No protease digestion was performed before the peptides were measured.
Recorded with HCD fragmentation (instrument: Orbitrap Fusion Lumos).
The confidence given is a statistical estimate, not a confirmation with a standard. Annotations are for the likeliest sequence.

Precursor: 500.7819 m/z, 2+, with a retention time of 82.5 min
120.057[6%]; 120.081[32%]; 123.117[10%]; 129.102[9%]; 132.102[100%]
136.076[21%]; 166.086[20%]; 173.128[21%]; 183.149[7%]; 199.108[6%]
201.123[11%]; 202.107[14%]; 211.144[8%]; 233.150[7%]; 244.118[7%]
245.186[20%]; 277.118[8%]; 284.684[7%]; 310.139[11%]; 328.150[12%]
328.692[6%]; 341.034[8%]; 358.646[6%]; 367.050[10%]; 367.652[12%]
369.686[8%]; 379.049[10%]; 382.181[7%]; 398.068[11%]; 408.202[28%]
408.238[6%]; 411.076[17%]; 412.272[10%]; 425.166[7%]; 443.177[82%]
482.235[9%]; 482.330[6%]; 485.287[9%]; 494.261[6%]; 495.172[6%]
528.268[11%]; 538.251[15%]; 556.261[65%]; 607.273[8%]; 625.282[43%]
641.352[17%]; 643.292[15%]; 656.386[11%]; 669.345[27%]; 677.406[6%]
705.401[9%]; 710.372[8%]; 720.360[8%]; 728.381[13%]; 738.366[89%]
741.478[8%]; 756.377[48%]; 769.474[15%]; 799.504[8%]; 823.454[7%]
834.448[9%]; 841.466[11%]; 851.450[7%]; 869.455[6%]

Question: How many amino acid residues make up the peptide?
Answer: Its length is 9 residues.

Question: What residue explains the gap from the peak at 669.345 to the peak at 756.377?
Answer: The residue matching the gap of 87.032 is serine (S), residue mass 87.032.

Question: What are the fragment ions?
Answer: y1 = 132.102, a2 = 183.149, b2 = 211.144, y2 = 245.186, internal PTE-18 = 310.139, internal PTE = 328.150, internal PTED = 443.177, a5 = 528.268, b5-18 = 538.251, b5 = 556.261, a6 = 641.352, internal PTEDIS = 643.292, b6 = 669.345, a7 = 728.381, b7-18 = 738.366, b7 = 756.377, a8 = 841.466, b8-18 = 851.450, b8 = 869.455

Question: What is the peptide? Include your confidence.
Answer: LPTEDISLL
Confidence: 0.98
Also possible: none found

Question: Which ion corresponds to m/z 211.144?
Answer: Ion b2 is the peak at m/z 211.144: the first 2 residues (LP), charge 1+.

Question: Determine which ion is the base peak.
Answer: Peak at m/z 132.102, assigned y1: the last residue (L), charge 1+.